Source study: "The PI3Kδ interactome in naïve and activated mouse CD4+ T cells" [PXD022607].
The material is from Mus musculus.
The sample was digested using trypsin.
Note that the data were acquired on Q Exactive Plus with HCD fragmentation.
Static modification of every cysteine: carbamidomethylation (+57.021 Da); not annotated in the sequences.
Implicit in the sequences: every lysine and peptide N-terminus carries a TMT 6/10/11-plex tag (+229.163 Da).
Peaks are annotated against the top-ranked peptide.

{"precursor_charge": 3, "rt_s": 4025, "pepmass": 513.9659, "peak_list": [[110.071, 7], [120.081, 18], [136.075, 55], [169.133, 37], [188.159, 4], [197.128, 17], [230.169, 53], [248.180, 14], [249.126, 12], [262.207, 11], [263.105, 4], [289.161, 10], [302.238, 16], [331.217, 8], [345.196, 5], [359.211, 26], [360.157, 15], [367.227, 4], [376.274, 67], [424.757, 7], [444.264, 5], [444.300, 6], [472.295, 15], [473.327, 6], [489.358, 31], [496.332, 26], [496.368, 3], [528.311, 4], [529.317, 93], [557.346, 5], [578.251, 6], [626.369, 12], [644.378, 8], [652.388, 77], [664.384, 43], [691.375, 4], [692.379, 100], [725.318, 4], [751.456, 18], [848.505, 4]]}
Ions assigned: y1 +K 376.27; y2 +I 489.36; y3 +M[Dioxidation] 652.39; y4 +V 751.46; y5 +P 848.51; y5^2 424.76; b1 +E 359.21; b2 +I 472.30; b3 +G 529.32; b4 +Y 692.38; a1 331.22; a2 444.30; a4 664.38; int(PV-CO) 169.13; int(PV) 197.13; int(VM[Dioxidation]) 263.11; int(PVM[Dioxidation]) 360.16; immonium Y 136.08; whole tag 230.17
Candidate: EIGYPVM[Dioxidation]IK, good
Modified residues: dioxidation on M7
Monoisotopic mass: 1538.8784 Da
Precursor mass error: -1.6 ppm
Share of listed intensity explained: 79%
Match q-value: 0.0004
Protein: Propionyl-CoA carboxylase alpha chain, mitochondrial (Pcca, Q91ZA3)
Taxon: Mus musculus
Observed mass: 1538.876 Da